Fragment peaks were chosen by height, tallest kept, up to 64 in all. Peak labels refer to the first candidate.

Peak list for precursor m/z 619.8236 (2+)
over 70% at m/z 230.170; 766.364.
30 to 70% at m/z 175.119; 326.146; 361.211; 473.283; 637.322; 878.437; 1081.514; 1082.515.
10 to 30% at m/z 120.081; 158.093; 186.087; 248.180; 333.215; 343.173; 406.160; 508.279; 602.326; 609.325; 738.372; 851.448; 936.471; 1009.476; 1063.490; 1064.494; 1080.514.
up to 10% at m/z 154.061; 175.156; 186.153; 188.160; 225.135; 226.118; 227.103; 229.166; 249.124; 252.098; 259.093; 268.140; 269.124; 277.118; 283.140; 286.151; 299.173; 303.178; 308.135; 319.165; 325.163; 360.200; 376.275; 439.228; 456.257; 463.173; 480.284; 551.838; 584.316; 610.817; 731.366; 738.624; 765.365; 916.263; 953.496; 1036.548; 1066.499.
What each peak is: [(120.081, "imm(F)"), (158.093, "y1-NH3"), (175.119, "y1"), (186.087, "internal-GQ"), (230.170, "intact tag"), (249.124, "internal-FE-CO"), (259.093, "internal-EE"), (277.118, "internal-FE"), (286.151, "y2-NH3"), (299.173, "internal-LGQ"), (303.178, "y2"), (333.215, "a1"), (343.173, "y3-NH3"), (360.200, "y3"), (361.211, "b1"), (406.160, "internal-FEE"), (456.257, "y4-NH3"), (473.283, "y4"), (480.284, "a2"), (508.279, "b2"), (584.316, "y5-H2O"), (602.326, "y5"), (609.325, "a3"), (610.817, "p-H2O++"), (637.322, "b3"), (731.366, "y6"), (738.372, "a4"), (766.364, "b4"), (878.437, "y7"), (936.471, "b6")]
Likeliest peptide: [+229.1629]-MFEELGQR
Probability: 99%
Modifications: a TMT 6/10/11-plex tag on the N-terminus | Elemental formula: C51[13C]4H88N13[15N]O16S | Error: -0.1 ppm | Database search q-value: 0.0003 | Protein match: Heat shock protein 105 kDa (HSPH1, Q92598) | Position in protein: 715-722

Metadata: The specimen is from Homo sapiens. The sample: material: lung tissue; clinical group: never-smoker lung adenocarcinoma without EGFR or ALK alteration; extract: tryptic peptides, high-pH reversed-phase fraction, global proteome; fraction: 15. Enzymatic digestion was performed using trypsin. For these measurements the instrument was Q Exactive and fragmentation was done by HCD.